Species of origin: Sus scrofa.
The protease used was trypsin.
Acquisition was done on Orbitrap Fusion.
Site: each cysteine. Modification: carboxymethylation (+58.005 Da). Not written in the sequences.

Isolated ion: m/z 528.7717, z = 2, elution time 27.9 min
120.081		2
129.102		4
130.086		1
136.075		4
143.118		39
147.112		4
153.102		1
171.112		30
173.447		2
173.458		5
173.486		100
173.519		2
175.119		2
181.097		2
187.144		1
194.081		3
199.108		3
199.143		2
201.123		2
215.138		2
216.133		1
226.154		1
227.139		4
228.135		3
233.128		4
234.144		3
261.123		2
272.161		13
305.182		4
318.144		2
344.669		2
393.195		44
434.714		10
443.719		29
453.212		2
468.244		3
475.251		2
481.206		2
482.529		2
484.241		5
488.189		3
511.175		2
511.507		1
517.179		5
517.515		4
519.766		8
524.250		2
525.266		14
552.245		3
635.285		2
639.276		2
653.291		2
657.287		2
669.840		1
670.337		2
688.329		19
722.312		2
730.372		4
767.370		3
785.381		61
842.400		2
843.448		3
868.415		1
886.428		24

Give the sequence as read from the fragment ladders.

Charge 2+ and m/z 528.7717 put the neutral mass of the precursor at 1055.529 Da.

We read the y series from the C-terminus, starting from water plus a proton (19.018):
y1 147.112: +128.094 = K
y2 234.144: +87.032 = S
y3 305.182: +71.038 = A
y4 468.244: +163.062 = Y
y5 525.266: +57.022 = G
y6 688.329: +163.063 = Y
y7 785.381: +97.052 = P
y8 886.428: +101.047 = T
Mass difference, last y ion to MH+: 170.11 = a gap, perhaps A + V, or G + L/I

b series from the N-terminal end, starting value H+ (1.007):
b2 171.112: +170.105 = a gap, perhaps A + V, or G + L/I
b3 272.161: +101.049 = T

So far the sequence reads {170.105}TPYGYASK, with masses in place of the unread parts.

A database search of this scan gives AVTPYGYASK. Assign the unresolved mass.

The gap of 170.105 is AV, calculated 170.106.
Its calculated mass is 1055.529 Da, and the precursor gives 1055.529.

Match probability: 99%
Assigned peaks: 147.112: y1, 234.144: y2, 305.182: y3, 468.244: y4, 525.266: y5, 688.329: y6, 344.669: y6^2, 785.381: y7, 393.195: y7^2, 886.428: y8, 443.719: y8^2, 171.112: b2, 272.161: b3, 129.102: y1-H2O, 130.086: y1-NH3, 216.133: y2-H2O, 767.370: y7-H2O, 868.415: y8-H2O, 434.714: y8-H2O^2, 153.102: b2-H2O, 143.118: a2, 519.766: precursor-H2O^2, 181.097: internal TP-H2O, 199.108: internal TP, 201.123: internal VT, 233.128: internal PY-CO, 261.123: internal PY, 318.144: internal PYG, 481.206: internal PYGY, 552.245: internal PYGYA, 639.276: internal PYGYAS, 136.075: imm. Y